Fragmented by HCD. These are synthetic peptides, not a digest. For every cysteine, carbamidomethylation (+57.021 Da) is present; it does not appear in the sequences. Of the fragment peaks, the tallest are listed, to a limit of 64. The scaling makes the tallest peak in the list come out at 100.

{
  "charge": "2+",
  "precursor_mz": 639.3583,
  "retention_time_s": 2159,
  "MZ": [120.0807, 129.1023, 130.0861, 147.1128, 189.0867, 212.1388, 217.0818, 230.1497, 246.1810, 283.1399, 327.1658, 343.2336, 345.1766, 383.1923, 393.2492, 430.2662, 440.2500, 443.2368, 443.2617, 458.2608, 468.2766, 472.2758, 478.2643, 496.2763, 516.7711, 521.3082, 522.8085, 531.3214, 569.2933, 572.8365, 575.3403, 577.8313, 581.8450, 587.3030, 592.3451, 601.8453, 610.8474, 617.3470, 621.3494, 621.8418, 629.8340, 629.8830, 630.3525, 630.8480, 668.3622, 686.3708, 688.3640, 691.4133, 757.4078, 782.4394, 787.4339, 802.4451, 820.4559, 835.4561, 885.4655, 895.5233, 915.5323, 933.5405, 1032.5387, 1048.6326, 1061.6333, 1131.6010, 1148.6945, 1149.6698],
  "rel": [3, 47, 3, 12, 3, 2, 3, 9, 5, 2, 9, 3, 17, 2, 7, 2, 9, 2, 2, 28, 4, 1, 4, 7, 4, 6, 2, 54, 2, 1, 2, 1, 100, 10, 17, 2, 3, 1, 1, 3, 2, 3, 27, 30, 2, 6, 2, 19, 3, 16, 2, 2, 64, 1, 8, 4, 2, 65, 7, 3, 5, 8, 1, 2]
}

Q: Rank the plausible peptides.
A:
* DTKIEVAQFVK	very high, 99%

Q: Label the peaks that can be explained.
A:
- y1, 147.1128
- y2, 246.1810
- y3, 393.2492
- y4, 521.3082
- y5, 592.3451
- y6, 691.4133
- y7, 820.4559
- y8, 933.5405
- y9, 1061.6333
- y9++, 531.3214
- y10++, 581.8450
- b2, 217.0818
- b3, 345.1766
- b4, 458.2608
- b5, 587.3030
- b6, 686.3708
- b7, 757.4078
- b8, 885.4655
- b8++, 443.2368
- b9, 1032.5387
- b9++, 516.7711
- b10, 1131.6010
- y1-H2O, 129.1023
- y1-NH3, 130.0861
- y7-H2O, 802.4451
- y8-H2O, 915.5323
- y9-NH3++, 522.8085
- y10-H2O++, 572.8365
- b3-H2O, 327.1658
- b4-H2O, 440.2500
- b5-H2O, 569.2933
- b6-H2O, 668.3622
- a2, 189.0867
- a4, 430.2662
- precursor-H2O++, 630.3525
- precursor-NH3++, 630.8480
- TK-H2O internal, 212.1388
- TK internal, 230.1497
- TKI internal, 343.2336
- TKIE internal, 472.2758
- F immonium, 120.0807

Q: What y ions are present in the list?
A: y1, y2, y3, y4, y5, y6, y7, y8, y9 and y10.

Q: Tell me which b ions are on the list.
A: b2, b3, b4, b5, b6, b7, b8, b9 and b10.